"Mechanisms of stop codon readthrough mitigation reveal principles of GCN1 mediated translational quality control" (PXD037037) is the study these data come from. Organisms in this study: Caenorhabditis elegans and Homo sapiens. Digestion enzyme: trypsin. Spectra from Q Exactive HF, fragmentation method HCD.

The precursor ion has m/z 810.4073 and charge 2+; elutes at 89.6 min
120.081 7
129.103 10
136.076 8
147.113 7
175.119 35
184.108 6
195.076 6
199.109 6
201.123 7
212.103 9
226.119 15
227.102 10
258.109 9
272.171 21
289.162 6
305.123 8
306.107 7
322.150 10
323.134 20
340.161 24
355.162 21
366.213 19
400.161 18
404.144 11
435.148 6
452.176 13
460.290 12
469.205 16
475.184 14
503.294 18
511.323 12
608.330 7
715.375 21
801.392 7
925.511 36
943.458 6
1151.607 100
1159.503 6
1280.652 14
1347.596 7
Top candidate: NPQEPEPLPDLSQR [almost certain, 99%]
Calculated monoisotopic mass: 1618.7951 Da; Error: +3.1 ppm; Intensity explained: 66%; Bond coverage: 7 of 13; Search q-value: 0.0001; Taxon: Caenorhabditis elegans
Annotation: 175.119 [y1]; 503.294 [y4]; 715.375 [y6]; 925.511 [y8]; 1151.607 [y10]; 1280.652 [y11]; 212.103 [b2]; 340.161 [b3]; 469.205 [b4]; 195.076 [b2-NH3]; 322.150 [b3-H2O]; 323.134 [b3-NH3]; 452.176 [b4-NH3]; 184.108 [a2]; 199.109 [int. EP-CO]; 201.123 [int. LS]; 226.119 [int. PQ]; 227.102 [int. EP]; 258.109 [int. QE]; 355.162 [int. PQE]